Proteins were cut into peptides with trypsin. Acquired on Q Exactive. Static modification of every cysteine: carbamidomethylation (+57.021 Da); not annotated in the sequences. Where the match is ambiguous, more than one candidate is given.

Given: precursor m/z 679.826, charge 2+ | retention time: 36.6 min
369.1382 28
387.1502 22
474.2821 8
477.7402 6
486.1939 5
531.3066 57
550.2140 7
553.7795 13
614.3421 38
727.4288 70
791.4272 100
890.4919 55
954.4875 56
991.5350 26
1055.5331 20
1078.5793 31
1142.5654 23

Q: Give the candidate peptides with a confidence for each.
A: {"ESSTYLM[Oxidation]GWLR": 0.99}

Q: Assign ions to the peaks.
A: b4-H2O (387.1502); y3 (474.2821); y4 (531.3066); b5-H2O (550.2140); y5-CH4SO (614.3421); y6-CH4SO (727.4288); y6 (791.4272); y7-CH4SO (890.4919); y7 (954.4875); y8-CH4SO (991.5350); y8 (1055.5331); y9 (1142.5654)